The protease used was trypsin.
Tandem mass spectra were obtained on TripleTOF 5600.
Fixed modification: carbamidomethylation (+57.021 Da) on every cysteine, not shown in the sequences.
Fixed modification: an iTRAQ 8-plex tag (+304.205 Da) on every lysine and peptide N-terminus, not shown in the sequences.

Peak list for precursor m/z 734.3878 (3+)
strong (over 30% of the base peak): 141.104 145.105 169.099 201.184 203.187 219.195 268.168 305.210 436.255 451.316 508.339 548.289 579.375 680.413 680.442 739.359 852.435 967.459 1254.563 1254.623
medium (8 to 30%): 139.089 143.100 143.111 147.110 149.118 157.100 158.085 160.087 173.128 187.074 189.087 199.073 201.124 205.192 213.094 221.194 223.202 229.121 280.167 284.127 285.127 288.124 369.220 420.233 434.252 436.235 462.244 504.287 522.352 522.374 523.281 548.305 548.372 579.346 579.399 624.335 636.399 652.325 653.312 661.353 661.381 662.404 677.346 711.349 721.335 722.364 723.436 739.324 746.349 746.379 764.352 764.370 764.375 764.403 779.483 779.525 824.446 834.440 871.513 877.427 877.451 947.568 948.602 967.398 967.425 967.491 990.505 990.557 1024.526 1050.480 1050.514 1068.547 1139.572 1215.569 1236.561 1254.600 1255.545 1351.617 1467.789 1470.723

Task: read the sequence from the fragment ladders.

Precursor neutral mass is 2200.142 Da (m/z 734.3878, charge state 3+).

y series, reading in from the C-terminus, initial value water plus a proton (19.018):
y1 451.316: +432.298 = K(+304.21)
y2 522.352: +71.036 = A
y3 579.375: +57.023 = G
y4 680.413: +101.038 = T
y5 779.483: +99.070 = V
y7 947.568: +168.085 = a gap that may be A + P (this step gives no order)
Taking the last y ion from MH+ leaves 1253.58 = a stretch of undetermined residues

Start at 1.007 (a proton) and follow the b series from the N-terminus:
b1 436.255: +435.248 = M with the terminal +304.21
b2 523.281: +87.026 = S
b3 652.325: +129.044 = E
b4 739.359: +87.034 = S
b5 852.435: +113.076 = L/I
b6 967.459: +115.024 = D
b? 1351.617: +384.158 = a stretch of undetermined residues

The complement of y 947.568 lies 287.13 from b 967.459: a gap that may be M + R, or T + W (this step gives no order)
The complement of y 947.568 lies 97.03 from b 1351.617: P
The complement of y 779.483 lies 71.06 from b 1351.617: A

From these steps alone: MSESLD{287.13}PAVTGAK. Mass does not tell L from I, so L stands for either.

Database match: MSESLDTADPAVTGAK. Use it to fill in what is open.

287.13 Da is TAD, whose residues add up to 287.112.
Its calculated mass is 2200.151 Da, and the precursor gives 2200.142.

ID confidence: firm
Ions assigned: 305.210 is intact tag, 436.255 is b1, 451.316 is y1, 522.352 is y2, 523.281 is b2, 579.375 is y3, 624.335 is a3, 652.325 is b3, 662.404 is y4-H2O, 680.413 is y4, 721.335 is b4-H2O, 739.359 is b4, 779.483 is y5, 824.446 is a5, 834.440 is b5-H2O, 852.435 is b5, 947.568 is y7, 967.459 is b6, 1050.514 is b7-H2O, 1139.572 is b8, 1236.561 is b9-H2O, 1254.600 is b9, 1351.617 is b10